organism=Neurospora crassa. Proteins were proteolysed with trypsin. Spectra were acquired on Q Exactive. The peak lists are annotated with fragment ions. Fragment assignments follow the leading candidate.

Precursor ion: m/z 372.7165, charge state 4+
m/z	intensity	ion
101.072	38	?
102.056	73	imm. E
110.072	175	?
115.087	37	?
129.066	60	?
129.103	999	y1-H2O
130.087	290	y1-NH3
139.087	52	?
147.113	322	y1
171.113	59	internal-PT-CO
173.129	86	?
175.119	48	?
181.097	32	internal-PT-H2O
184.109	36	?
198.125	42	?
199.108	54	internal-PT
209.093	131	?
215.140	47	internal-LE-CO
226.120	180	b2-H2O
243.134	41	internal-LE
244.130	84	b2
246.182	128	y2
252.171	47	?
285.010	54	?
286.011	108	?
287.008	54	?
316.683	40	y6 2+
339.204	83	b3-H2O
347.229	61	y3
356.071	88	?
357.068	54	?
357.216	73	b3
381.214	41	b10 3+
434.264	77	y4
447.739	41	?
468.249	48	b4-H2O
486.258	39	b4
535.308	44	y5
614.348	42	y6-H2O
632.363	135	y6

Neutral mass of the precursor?
A neutral mass of 1486.837 Da follows from (m/z − 1.00728) × 4.

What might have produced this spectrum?
DKLENKKPTSTVK [very strong, 99%]

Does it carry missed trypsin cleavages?
2, on the C-terminal side of K2 and K6.